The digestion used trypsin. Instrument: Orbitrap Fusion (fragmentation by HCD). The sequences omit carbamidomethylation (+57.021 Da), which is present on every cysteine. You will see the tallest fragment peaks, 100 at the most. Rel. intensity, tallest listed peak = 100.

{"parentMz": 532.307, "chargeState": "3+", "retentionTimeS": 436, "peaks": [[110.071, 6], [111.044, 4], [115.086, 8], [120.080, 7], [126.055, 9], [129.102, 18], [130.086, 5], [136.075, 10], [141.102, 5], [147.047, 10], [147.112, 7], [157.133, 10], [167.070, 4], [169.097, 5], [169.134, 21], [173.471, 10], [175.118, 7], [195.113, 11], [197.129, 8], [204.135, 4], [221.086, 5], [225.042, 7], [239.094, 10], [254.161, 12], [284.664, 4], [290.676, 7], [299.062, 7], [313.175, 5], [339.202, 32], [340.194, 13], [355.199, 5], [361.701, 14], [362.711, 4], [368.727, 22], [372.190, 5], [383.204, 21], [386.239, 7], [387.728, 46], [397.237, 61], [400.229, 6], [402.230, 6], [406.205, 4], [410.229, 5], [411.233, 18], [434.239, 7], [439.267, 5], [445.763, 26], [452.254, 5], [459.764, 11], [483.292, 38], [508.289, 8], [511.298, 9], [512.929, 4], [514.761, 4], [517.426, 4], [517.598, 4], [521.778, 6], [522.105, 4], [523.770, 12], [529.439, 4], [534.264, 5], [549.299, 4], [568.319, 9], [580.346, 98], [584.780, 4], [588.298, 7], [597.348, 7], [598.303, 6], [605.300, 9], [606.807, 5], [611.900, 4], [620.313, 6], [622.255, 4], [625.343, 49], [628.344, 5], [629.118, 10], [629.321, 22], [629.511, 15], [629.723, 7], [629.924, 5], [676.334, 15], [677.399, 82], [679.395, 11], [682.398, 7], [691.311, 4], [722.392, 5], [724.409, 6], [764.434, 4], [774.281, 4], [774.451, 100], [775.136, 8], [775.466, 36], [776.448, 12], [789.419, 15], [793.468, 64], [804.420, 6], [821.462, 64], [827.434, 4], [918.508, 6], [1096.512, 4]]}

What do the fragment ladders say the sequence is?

Precursor (3+) at m/z 532.307: neutral mass 1593.899 Da.

The y ions, taken from the C-terminus, build up from water plus a proton (19.018):
y1 147.112: +128.094 = K
y? 386.239: +239.127 = a stretch of undetermined residues
y? 483.292: +97.053 = P
y? 580.346: +97.054 = P
y? 677.399: +97.053 = P
y? 774.451: +97.052 = P
Last y ion to whole peptide (MH+): 820.46 = a stretch of undetermined residues

b ladder (N-terminus first), start = proton (1.007):
b2 254.161: +253.154 = tentatively P + R, order unknown
b3 383.204: +129.043 = E
b? 625.343: +242.139 = tentatively E + L/I, or K + N, order unknown
b? 722.392: +97.049 = P
b? 821.462: +99.070 = V
b? 918.508: +97.046 = P

These steps get as far as [253.154]E[242.139]PVPPPP[239.127]K, leaving the gaps open.

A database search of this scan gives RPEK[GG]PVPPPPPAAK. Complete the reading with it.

RP accounts for the 253.154 gap (calc. 253.154).
K[GG] accounts for the 242.139 gap (calc. 242.138).
PAA accounts for the 239.127 gap (calc. 239.127).
Total: 1593.899 Da calculated, 1593.899 Da from the precursor.

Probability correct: 0.99
Identified fragments: 147.112 = y1; 386.239 = y4; 483.292 = y5; 580.346 = y6; 290.676 = y6(2+); 677.399 = y7; 339.202 = y7(2+); 774.451 = y8; 387.728 = y8(2+); 254.161 = b2; 383.204 = b3; 625.343 = b4; 313.175 = b4(2+); 722.392 = b5; 361.701 = b5(2+); 821.462 = b6; 411.233 = b6(2+); 918.508 = b7; 459.764 = b7(2+); 508.289 = b8(2+); 129.102 = y1-H2O; 130.086 = y1-NH3; 402.230 = b6-H2O(2+); 597.348 = a4; 793.468 = a6; 141.102 = int PA-CO; 169.097 = int PA; 169.134 = int PV-CO; 195.113 = int PP; 197.129 = int PV; 372.190 = int EK[GG]; 434.239 = int PPPAA; 439.267 = int K[GG]PV